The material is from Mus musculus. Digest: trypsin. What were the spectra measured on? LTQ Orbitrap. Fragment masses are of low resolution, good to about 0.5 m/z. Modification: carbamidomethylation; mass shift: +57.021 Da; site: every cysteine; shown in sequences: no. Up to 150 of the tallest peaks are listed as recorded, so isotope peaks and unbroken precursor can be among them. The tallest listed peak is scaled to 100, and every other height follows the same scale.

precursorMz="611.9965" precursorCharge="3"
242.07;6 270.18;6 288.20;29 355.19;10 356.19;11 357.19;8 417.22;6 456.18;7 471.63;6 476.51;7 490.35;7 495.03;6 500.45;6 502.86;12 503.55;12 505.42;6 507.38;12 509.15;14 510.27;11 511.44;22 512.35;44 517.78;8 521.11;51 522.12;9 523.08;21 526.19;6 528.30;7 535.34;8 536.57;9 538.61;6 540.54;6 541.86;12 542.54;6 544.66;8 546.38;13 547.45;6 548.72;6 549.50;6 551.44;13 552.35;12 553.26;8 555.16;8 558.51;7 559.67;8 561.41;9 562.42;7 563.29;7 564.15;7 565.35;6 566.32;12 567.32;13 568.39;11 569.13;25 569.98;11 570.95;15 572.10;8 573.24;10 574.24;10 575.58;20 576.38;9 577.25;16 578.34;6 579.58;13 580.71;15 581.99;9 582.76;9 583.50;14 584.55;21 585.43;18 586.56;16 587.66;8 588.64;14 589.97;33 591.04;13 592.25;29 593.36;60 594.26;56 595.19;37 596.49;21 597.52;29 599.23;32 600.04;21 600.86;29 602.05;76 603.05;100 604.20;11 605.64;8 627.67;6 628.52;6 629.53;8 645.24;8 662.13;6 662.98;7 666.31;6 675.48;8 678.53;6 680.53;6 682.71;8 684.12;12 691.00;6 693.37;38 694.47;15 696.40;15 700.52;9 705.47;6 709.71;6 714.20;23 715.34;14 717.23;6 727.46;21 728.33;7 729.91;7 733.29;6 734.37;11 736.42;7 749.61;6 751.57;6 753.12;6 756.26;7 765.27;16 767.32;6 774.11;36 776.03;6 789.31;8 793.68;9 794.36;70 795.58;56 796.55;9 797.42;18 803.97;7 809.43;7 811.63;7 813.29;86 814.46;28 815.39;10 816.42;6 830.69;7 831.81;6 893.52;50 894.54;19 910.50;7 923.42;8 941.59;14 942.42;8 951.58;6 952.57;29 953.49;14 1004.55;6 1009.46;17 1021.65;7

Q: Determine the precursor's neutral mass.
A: 1832.968 Da; that is (m/z − 1.00728) times 3.

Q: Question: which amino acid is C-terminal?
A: R, that is, arginine.

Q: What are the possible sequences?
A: EGREEIVKVTFEELR
Probability correct: 99%

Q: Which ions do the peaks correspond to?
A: 288.20 -> y2; 417.22 -> y3; 511.44 -> y8 2+; 521.11 -> b9 2+; 546.38 -> y4; 547.45 -> y4 isotope; 693.37 -> y5; 694.47 -> y5 isotope; 714.20 -> b6; 774.11 -> b13 2+; 794.36 -> y6; 813.29 -> b7; 814.46 -> b7 isotope; 893.52 -> y7; 894.54 -> y7 isotope; 941.59 -> b8; 942.42 -> b8 isotope; 1021.65 -> y8